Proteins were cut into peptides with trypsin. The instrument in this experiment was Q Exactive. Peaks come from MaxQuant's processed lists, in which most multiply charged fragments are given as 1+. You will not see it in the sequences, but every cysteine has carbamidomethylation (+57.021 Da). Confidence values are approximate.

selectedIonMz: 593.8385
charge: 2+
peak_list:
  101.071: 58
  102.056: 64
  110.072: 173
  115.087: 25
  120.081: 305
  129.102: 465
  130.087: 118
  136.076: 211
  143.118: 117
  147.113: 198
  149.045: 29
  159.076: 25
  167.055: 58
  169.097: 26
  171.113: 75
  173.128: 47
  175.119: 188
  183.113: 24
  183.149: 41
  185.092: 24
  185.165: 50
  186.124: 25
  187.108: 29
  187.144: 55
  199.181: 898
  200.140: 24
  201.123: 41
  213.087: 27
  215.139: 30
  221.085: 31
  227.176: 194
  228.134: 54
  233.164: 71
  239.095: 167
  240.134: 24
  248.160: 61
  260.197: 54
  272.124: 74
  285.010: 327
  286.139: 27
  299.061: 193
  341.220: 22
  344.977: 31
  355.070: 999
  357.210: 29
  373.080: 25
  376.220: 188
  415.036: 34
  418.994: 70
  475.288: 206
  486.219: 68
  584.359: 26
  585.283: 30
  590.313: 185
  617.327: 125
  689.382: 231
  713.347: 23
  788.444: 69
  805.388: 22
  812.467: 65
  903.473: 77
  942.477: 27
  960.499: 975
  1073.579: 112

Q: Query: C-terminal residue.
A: K, that is, lysine.

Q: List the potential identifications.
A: IIGDVVDVGATK
Confidence in the match: 99%

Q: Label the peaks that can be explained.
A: y1 = 147.113 | y2 = 248.160 | y4 = 376.220 | y5 = 475.288 | y6 = 590.313 | y7 = 689.382 | y8 = 788.444 | y9 = 903.473 | y10 = 960.499 | y11 = 1073.579 | b2 = 227.176 | y1-H2O = 129.102 | y1-NH3 = 130.087 | y10-H2O = 942.477 | a2 = 199.181 | internal-IG-CO = 143.118 | internal-IG = 171.113 | internal-VGA = 228.134 | internal-GDV = 272.124 | internal-IGD = 286.139

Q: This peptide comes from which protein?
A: PH domain-containing protein (Tb03.48O8.360, Q582W2), residues 111 to 122.

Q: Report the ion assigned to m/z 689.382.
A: Peak m/z 689.382 -> y7: the last 7 residues (VDVGATK), charge 1+.